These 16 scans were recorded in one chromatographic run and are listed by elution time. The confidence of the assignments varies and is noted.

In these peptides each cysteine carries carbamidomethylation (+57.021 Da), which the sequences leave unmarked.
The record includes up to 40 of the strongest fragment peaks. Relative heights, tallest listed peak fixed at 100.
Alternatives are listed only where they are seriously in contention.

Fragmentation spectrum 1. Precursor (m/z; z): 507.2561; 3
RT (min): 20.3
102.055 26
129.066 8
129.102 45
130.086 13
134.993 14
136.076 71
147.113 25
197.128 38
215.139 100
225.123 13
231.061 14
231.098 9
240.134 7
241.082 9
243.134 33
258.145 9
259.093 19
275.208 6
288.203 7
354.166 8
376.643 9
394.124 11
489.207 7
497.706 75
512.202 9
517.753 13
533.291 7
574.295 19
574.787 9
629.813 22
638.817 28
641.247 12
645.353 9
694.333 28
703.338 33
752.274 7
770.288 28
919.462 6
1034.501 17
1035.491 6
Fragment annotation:
147.113  y1 +K
533.291  y4 +EKE
1034.501  y8
517.753  y8++
574.295  y9++ +I
638.817  y10++ +E
703.338  y11++ +E
243.134  b2 +IE
129.102  y1-H2O
130.086  y1-NH3
258.145  y2-H2O
629.813  y10-H2O++
694.333  y11-H2O++
225.123  b2-H2O
354.166  b3-H2O
215.139  a2
231.098  int. EE-CO
241.082  int. EE-H2O
259.093  int. EE
102.055  imm(E)
Candidate sequences:
- IEEIDEEKEKEK picked at isotope +1, near certain
Explained intensity: 57% | Observed mass: 1518.746 Da (M+1 peak)

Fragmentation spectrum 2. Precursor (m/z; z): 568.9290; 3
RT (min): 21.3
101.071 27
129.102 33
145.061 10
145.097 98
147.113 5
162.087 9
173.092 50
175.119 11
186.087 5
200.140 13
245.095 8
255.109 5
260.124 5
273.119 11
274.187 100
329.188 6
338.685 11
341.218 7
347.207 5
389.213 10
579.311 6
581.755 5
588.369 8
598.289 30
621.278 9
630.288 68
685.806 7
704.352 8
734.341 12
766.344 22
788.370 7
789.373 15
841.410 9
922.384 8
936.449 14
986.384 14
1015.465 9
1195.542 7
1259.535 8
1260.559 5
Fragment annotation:
175.119  y1 +R
274.187  y2 +V
389.213  y3 +D
704.352  y6 +TVD
841.410  y7 +H
581.755  y10++ +M(ox)SS
630.288  y11++ +P
766.344  y14++ +SGQ
173.092  b2 +TA
260.124  b3 +S
598.289  y11-CH4SO++
621.278  y11-H2O++
685.806  y12-NH3++
734.341  y14-CH4SO++
145.097  a2
145.061  int. SG
186.087  int. GQ
245.095  int. PM(ox)
255.109  int. SGQ-H2O
273.119  int. SGQ
101.071  imm(Q)
Candidate sequences:
- TASGQPM(ox)SSHTVDDVR picked at isotope +1, near certain
Explained intensity: 73% | Observed mass: 1703.765 Da (M+1 peak)

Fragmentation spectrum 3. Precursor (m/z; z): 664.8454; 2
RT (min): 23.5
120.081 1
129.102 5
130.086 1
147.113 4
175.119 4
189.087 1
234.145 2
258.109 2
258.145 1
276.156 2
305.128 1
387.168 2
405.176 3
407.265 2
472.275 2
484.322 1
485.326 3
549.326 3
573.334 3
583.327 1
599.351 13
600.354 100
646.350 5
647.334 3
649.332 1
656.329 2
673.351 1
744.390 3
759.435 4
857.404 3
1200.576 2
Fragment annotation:
147.113  y1 +K
276.156  y2 +E
472.275  y4 +PV
673.351  y6 +SN
744.390  y7 +A
1200.576  y11
656.329  b6
857.404  b8 +SN
129.102  y1-H2O
130.086  y1-NH3
258.145  y2-H2O
Candidate sequences:
- KN(deam)NNLASNPVEK, toss-up
- KNN(deam)NLASNPVEK, long shot
- KNNN(deam)LASNPVEK, long shot
Observed mass: 1327.676 Da

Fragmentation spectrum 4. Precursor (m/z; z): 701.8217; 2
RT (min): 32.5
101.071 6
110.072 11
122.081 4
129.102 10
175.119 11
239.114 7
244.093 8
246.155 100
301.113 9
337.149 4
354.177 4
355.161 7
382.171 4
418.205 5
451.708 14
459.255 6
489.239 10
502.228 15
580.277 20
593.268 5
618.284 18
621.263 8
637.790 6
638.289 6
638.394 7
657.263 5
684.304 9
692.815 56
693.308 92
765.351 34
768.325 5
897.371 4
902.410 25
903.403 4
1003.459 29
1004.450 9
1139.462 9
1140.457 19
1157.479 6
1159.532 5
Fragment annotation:
175.119  y1 +R
246.155  y2 +A
418.205  y4 +GD
489.239  y5 +A
618.284  y6 +E
765.351  y7 +F
902.410  y8 +H
451.708  y8++
1003.459  y9 +T
502.228  y9++
580.277  y11++ +GV
637.790  y12++ +N(deam)
244.093  b2 +QN(deam)
301.113  b3 +G
638.289  b6 +VTH
1157.479  b11
382.171  b4-H2O
621.263  b6-NH3
768.325  b7-NH3
897.371  b8-NH3
1139.462  b11-H2O
1140.457  b11-NH3
101.071  a1
692.815  parent-H2O++
693.308  parent-NH3++
239.114  int. TH
110.072  imm(H)
Candidate sequences:
- QN(deam)GVTHFEAGDAR, near certain
Explained intensity: 87% | Observed mass: 1401.629 Da

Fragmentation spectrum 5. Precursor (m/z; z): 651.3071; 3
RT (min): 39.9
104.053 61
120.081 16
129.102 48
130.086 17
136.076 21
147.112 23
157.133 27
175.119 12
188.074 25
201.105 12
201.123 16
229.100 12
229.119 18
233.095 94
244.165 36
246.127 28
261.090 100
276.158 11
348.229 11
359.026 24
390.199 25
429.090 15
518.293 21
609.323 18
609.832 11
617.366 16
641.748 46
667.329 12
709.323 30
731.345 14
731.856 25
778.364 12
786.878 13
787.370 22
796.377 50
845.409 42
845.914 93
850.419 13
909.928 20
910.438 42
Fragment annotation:
147.112  y1 +K
276.158  y2 +E
390.199  y3 +N
518.293  y4 +K
617.366  y5 +V
609.323  y10++
731.345  y12++ +ED
845.409  y14++ +VE
909.928  y15++ +E
261.090  b2 +ME
129.102  y1-H2O
130.086  y1-NH3
786.878  y13-H2O++
787.370  y13-NH3++
233.095  a2
201.123  int. EV-CO
229.119  int. EV
104.053  imm(M)
845.914  y14++ 13C
910.438  y15++ 13C
Candidate sequences:
- MEVEEDEKDDIVKNEK picked at isotope +2, near certain
Explained intensity: 62% | Observed mass: 1950.899 Da (M+2 peak)

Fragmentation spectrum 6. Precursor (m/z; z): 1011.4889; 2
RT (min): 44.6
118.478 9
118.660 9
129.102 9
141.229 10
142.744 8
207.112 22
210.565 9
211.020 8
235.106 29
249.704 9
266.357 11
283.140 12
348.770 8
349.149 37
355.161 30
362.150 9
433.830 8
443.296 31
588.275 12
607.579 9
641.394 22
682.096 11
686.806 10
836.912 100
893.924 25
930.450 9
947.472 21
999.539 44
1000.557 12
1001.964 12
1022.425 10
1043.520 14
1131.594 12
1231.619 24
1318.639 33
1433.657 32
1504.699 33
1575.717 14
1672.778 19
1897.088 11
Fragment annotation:
443.296  y4
641.394  y6 +PT
999.539  y10
1231.619  y12 +TM
836.912  y17++
893.924  y18++ +N
235.106  b2 +AY
349.149  b3 +N
588.275  b6 +PAA
1022.425  b10
129.102  y1-H2O
207.112  a2
1001.964  parent-H2O++
283.140  int. NPA
355.161  int. PAAD
Candidate sequences:
- AYNPAADSTMGAETPTPAKK picked at isotope +1, very likely
Explained intensity: 55% | Observed mass: 2020.963 Da (M+1 peak)

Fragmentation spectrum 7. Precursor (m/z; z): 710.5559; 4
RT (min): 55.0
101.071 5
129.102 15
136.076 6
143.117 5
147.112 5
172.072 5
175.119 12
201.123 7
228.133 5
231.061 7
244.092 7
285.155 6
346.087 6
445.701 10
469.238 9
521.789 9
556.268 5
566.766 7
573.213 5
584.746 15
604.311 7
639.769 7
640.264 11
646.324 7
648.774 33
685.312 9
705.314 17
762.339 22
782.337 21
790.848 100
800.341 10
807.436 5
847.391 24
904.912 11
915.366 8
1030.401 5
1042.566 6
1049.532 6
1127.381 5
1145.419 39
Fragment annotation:
175.119  y1 +R
646.324  y5
445.701  y7++ +ED
584.746  y9++ +YD
648.774  y10++ +Q
705.314  y11++ +I
762.339  y12++ +N
790.848  y13++ +G
847.391  y14++ +L
469.238  b5
556.268  b6 +S
685.312  b7 +E
800.341  b8 +D
915.366  b9 +D
1030.401  b10 +D
1145.419  b11 +D
573.213  b11++
639.769  y10-H2O++
640.264  y10-NH3++
172.072  int. GN
228.133  int. NI
231.061  int. DD
285.155  int. LGN
346.087  int. DDD
101.071  imm(Q)
136.076  imm(Y)
Candidate sequences:
- KGPADSEDDDDLGNIQYDEDEGERR picked at isotope +1, near certain
Explained intensity: 77% | Observed mass: 2838.194 Da (M+1 peak)

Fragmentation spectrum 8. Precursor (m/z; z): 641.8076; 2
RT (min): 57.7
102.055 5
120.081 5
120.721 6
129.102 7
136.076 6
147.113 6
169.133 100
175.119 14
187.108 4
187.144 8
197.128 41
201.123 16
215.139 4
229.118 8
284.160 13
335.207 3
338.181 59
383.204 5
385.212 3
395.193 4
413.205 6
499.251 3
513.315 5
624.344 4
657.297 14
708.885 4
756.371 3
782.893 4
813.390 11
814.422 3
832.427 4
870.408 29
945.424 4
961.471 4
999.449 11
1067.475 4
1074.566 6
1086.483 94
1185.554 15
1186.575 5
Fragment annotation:
175.119  y1 +R
338.181  y2 +Y
657.297  y5 +GFD
756.371  y6 +V
813.390  y7 +G
870.408  y8 +G
999.449  y9 +E
1086.483  y10 +S
1185.554  y11 +V
197.128  b2 +PV
284.160  b3 +S
413.205  b4 +E
945.424  b10
395.193  b4-H2O
169.133  a2
187.108  int. VS
102.055  imm(E)
120.081  imm(F)
136.076  imm(Y)
Candidate sequences:
- PVSEGGVGFDYR, near certain
Explained intensity: 80% | Observed mass: 1281.601 Da

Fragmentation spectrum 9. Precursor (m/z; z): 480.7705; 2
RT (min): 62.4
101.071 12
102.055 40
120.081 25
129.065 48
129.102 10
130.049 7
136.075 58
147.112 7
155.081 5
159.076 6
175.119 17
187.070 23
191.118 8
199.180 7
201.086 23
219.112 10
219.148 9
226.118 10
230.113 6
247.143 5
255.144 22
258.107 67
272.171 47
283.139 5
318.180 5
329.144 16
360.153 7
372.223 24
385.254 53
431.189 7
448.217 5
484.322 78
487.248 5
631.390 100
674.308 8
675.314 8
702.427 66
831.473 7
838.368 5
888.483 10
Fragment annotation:
175.119  y1 +R
272.171  y2 +P
385.254  y3 +I
484.322  y4 +V
631.390  y5 +F
702.427  y6 +A
831.473  y7 +E
888.483  y8 +G
129.065  b2 +AG
258.107  b3 +E
329.144  b4 +A
255.144  y2-NH3
101.071  a2
230.113  a3
159.076  int. GE-CO
187.070  int. GE
191.118  int. AF-CO
201.086  int. EA
219.112  int. AF
219.148  int. FV-CO
247.143  int. FV
318.180  int. AFV
102.055  imm(E)
120.081  imm(F)
Candidate sequences:
- AGEAFVIPR picked at isotope +1, near certain
Explained intensity: 80% | Observed mass: 959.526 Da (M+1 peak)

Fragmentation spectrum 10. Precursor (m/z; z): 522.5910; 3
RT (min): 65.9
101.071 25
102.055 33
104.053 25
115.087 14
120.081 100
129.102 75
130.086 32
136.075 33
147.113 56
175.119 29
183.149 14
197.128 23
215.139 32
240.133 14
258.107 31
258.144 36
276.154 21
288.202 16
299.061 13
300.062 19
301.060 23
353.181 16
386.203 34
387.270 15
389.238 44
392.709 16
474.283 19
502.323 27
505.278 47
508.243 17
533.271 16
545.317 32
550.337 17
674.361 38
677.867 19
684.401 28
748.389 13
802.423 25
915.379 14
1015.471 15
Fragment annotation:
147.113  y1 +K
276.154  y2 +E
389.238  y3 +L
502.323  y4 +I
748.389  y6 +DM
386.203  b4
533.271  b5 +F
129.102  y1-H2O
130.086  y1-NH3
258.144  y2-H2O
1015.471  y9-H2O
508.243  y9-H2O++
915.379  b9-H2O
505.278  a5
258.107  int. AAD
102.055  imm(E)
104.053  imm(M)
120.081  imm(F)
Candidate sequences:
- KAADFST(-h2o)DDMILEK, toss-up
- KAADFSTD(-h2o)DMILEK, long shot
- KAADFS(-h2o)TDDMILEK, long shot
Observed mass: 1564.751 Da

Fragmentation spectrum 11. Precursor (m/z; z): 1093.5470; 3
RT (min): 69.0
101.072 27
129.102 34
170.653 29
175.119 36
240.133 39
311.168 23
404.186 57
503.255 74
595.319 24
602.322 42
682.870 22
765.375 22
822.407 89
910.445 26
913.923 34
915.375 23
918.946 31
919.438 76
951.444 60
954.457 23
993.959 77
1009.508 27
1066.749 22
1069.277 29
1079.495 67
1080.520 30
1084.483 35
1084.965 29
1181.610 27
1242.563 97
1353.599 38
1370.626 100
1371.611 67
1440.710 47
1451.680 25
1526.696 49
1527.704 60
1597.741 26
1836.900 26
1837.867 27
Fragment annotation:
175.119  y1 +R
404.186  y3 +ND
503.255  y4 +V
602.322  y5 +V
765.375  y6 +Y
822.407  y7 +G
951.444  y8 +E
1079.495  y9 +Q
1242.563  y10 +Y
1370.626  y11 +Q
1526.696  y13 +GV
1597.741  y14 +A
1836.900  y17 +PAA
918.946  y17++
954.457  y18++ +A
1181.610  b12
1440.710  b15 +TSA
1353.599  y11-NH3
1451.680  y12-H2O
910.445  y17-NH3++
1009.508  b22-NH3++
240.133  int. PAA
311.168  int. APAA
101.072  imm(Q)
1527.704  y13 13C
Candidate sequences:
- VVKEEQGPAATATSAPAAAGVQYQEGYVVNDR picked at isotope +2, very likely
Explained intensity: 67% | Observed mass: 3277.619 Da (M+2 peak)

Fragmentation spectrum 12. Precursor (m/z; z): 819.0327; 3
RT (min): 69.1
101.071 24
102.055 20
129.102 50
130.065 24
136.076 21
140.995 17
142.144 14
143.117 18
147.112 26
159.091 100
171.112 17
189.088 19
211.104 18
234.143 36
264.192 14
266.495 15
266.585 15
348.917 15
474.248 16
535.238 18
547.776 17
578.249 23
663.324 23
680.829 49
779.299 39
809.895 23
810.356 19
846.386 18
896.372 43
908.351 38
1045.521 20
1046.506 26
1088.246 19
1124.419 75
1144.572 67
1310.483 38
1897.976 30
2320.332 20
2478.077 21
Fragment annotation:
147.112  y1 +K
234.143  y2 +S
535.238  y5 +DAD
779.299  y7 +DE
908.351  y8 +E
1124.419  y10 +SE
1310.483  y11 +W
896.372  y16++
663.324  b5
1045.521  b9
1144.572  b10 +V
129.102  y1-H2O
189.088  int. TS
102.055  imm(E)
136.076  imm(Y)
159.091  imm(W)
Candidate sequences:
- LKEYEPPTSVWSEEDEDADSK picked at isotope +1, very likely
Explained intensity: 57% | Observed mass: 2454.076 Da (M+1 peak)

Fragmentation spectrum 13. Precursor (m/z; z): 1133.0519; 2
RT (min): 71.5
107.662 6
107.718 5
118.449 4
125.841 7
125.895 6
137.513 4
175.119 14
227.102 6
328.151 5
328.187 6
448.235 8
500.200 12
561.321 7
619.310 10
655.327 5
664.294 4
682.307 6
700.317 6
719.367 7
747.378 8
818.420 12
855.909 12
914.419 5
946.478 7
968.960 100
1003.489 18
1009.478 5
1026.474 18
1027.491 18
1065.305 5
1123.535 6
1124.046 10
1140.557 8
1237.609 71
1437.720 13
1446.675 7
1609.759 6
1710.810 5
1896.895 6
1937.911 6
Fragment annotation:
175.119  y1 +R
448.235  y3 +CI
561.321  y4 +I
747.378  y6 +GE
818.420  y7 +A
946.478  y8 +Q
1003.489  y9 +G
1140.557  y10 +H
1237.609  y11 +P
619.310  y11++
1437.720  y13 +SL
719.367  y13++
1609.759  y15 +GD
1710.810  y16 +T
855.909  y16++
968.960  y18++ +PE
1026.474  y19++ +D
328.187  b3 +IVD
655.327  b6 +PET
914.419  b9 +GDS
1027.491  b10 +L
1446.675  b14
1009.478  b10-H2O
1123.535  parent-H2O++
1124.046  parent-NH3++
227.102  int. PE
328.151  int. PET
500.200  int. PETGD
Candidate sequences:
- IVDPETGDSLPHGQAGEICIR picked at isotope +1, near certain
Explained intensity: 86% | Observed mass: 2264.089 Da (M+1 peak)

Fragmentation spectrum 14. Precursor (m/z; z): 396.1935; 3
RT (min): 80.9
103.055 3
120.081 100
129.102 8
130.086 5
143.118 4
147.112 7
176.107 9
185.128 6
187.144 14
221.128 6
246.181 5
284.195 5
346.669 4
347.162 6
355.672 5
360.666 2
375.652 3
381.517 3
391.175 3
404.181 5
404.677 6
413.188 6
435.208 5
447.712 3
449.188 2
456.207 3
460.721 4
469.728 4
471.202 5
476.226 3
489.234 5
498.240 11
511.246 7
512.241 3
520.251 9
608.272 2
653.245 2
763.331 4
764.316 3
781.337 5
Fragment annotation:
147.112  y1 +K
246.181  y2 +V
355.672  y6++
413.188  y7++ +D
469.728  y8++ +I
520.251  y9++ +T
129.102  y1-H2O
130.086  y1-NH3
346.669  y6-H2O++
347.162  y6-NH3++
404.181  y7-H2O++
404.677  y7-NH3++
460.721  y8-H2O++
511.246  y9-H2O++
221.128  a2
120.081  imm(F)
Candidate sequences:
- FTIDLPTDVK + a calcium ion in place of two protons (+37.947 Da) (site open), very likely
Observed mass: 1185.559 Da

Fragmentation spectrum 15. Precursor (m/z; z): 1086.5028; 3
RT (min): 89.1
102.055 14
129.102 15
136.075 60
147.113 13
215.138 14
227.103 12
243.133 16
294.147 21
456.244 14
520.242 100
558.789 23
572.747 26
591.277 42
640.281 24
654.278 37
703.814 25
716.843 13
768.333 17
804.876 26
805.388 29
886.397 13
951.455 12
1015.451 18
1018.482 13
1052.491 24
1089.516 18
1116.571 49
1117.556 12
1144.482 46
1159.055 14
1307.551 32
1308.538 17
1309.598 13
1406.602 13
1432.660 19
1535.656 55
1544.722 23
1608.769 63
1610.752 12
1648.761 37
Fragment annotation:
147.113  y1 +K
294.147  y2 +M(ox)
520.242  y4 +PE
591.277  y5 +A
951.455  y8 +FNV
1052.491  y9 +T
1608.769  y15
804.876  y15++
886.397  b8
1015.451  b9 +E
1144.482  b10 +E
572.747  b10++
1307.551  b11 +Y
654.278  b11++
1406.602  b12 +V
703.814  b12++
1535.656  b13 +E
768.333  b13++
1648.761  b14 +I
129.102  y1-H2O
456.244  y4-CH4SO
215.138  int. IT
227.103  int. PE
243.133  int. EL
102.055  imm(E)
136.075  imm(Y)
Candidate sequences:
- SGQFSHELEEYVEIPSDSGITFNVAPEM(ox)K picked at isotope +1, very likely
Explained intensity: 73% | Observed mass: 3256.487 Da (M+1 peak)

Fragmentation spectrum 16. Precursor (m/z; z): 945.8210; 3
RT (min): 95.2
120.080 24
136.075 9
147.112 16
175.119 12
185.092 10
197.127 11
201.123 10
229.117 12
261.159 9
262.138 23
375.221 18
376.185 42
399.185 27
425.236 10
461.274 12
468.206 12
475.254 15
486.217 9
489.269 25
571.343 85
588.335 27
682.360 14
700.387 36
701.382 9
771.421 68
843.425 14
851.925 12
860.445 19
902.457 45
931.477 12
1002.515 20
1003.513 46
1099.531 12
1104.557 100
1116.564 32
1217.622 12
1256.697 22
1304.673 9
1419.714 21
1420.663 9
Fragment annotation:
147.112  y1 +K
262.138  y2 +D
375.221  y3 +L
571.343  y5 +PV
700.387  y6 +E
771.421  y7 +A
902.457  y8 +M
1003.513  y9 +T
1104.557  y10 +T
1217.622  y11 +I
1304.673  y12 +S
1419.714  y13 +D
229.117  b2 +LD
376.185  b3 +F
489.269  b4 +L
588.335  b5 +V
860.445  b8 +SNA
931.477  b9 +A
1002.515  b10 +A
1116.564  b11 +N
843.425  b8-NH3
1099.531  b11-NH3
201.123  a2
461.274  a4
197.127  int. PV
261.159  int. FL
425.236  int. PVLD
475.254  int. DFLV
120.080  imm(F)
Candidate sequences:
- LDFLVSNAAANP(ox)SVDSITTMAEPVLDK picked at isotope +1, very likely
Explained intensity: 84% | Observed mass: 2834.441 Da (M+1 peak)

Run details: Sample organism: Marchantia polymorpha. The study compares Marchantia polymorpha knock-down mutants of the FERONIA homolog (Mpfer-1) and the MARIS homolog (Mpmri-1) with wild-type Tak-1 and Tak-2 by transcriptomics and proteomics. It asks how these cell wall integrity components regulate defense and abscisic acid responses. Recorded for this sample: run type: fraction series; material: thallus with rhizoids; pooled conditions: Tak-1, Tak-2, Mpfer-1, Mpmri-1; extract: strong cation exchange fractionation; fraction: SCX fraction 6. The proteins underwent trypsin digestion. Note that the data were acquired on Q Exactive Plus with HCD fragmentation.